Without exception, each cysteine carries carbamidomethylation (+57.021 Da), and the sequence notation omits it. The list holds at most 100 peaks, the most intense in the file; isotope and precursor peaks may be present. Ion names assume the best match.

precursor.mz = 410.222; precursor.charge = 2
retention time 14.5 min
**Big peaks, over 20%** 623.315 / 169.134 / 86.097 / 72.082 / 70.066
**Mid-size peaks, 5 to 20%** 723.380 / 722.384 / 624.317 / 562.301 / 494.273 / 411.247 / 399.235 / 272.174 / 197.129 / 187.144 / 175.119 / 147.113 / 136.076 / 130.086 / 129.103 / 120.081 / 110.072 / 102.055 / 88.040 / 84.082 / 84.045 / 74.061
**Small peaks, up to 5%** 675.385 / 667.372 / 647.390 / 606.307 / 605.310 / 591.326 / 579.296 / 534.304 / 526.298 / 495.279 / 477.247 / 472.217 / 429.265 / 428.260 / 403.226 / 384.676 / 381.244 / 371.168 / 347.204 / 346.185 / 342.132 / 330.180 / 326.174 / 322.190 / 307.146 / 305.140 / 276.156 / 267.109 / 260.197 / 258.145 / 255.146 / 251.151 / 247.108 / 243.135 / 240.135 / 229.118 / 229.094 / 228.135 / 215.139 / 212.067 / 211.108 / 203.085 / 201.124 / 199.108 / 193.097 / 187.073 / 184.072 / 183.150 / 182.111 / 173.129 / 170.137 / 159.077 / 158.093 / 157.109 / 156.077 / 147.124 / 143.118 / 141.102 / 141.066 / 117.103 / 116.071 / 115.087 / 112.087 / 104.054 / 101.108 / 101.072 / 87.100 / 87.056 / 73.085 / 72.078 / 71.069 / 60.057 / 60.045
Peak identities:
mz,ion
70.066,immonium P
72.082,immonium V
169.134,a2
623.315,y5
722.384,y6
175.119,y1
197.129,b2
84.045,immonium E-H2O
624.317,y5 13C
494.273,y4
102.055,immonium E
120.081,immonium F
74.061,immonium T
170.137,a2 13C
158.093,y1-NH3
71.069,immonium P 13C
112.087,immonium R-NH3
605.310,y5-H2O
73.085,immonium V 13C
347.204,y3
495.279,y4 13C
330.180,y3-NH3
201.124,internal VE-CO
229.118,internal VE
157.109,y1-H2O
477.247,y4-NH3
211.108,internal VE-H2O
326.174,b3
Putative peptide: PVEFTAR, 95%
Molecular formula: C37H58N10O11; Explained intensity: 50%; Observed mass: 818.429 Da

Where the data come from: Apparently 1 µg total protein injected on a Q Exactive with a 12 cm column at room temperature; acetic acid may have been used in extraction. Cleavage enzyme: trypsin. Spectra were acquired by HCD fragmentation.